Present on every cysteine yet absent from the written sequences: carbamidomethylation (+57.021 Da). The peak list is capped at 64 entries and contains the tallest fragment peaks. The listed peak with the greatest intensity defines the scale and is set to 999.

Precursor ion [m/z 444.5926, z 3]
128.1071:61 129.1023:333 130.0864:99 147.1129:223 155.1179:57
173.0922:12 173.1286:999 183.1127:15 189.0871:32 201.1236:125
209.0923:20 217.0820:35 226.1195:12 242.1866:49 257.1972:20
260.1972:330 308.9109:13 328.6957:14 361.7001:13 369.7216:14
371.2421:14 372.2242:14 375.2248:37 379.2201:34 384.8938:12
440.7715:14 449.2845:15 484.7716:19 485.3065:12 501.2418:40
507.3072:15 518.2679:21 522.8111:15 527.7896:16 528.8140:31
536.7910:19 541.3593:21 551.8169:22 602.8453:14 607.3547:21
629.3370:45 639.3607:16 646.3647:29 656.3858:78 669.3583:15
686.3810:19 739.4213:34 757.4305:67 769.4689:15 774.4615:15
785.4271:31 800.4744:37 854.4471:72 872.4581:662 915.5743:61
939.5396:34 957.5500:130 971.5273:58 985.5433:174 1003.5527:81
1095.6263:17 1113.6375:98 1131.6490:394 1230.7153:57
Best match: TVSEQRKKDIK - 0.99
Chemical formula: C56H102N18O19; Intensity explained: 63%; Bonds covered: 7 of 10; From protein: Large ribosomal subunit protein eL6 (rpl-6, P47991); Protein positions: 167-177; Termini: one end was not made by the enzyme
What each peak is: a2 = 173.1286, y9 = 1131.6490, y1-H2O = 129.1023, y2 = 260.1972, y1 = 147.1129, b8 = 957.5500, b2 = 201.1236, y1-NH3 = 130.0864, y9-H2O = 1113.6375, y7 = 915.5743, y10 = 1230.7153, y2-H2O = 242.1866, int(SEQR) = 501.2418, y3 = 375.2248, int(SE) = 217.0820, b8-H2O = 939.5396, int(SE-CO) = 189.0871, y10-NH3(2+) = 607.3547, int(QRKK) = 541.3593, int(KK) = 257.1972, b9(2+) = 536.7910, b9-H2O(2+) = 527.7896, b2-H2O = 183.1127, y8(2+) = 522.8111, y7-H2O(2+) = 449.2845, int(KKD) = 372.2242, y4-H2O = 485.3065

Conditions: The sample was prepared from Caenorhabditis elegans. Proteolysis: chymotrypsin.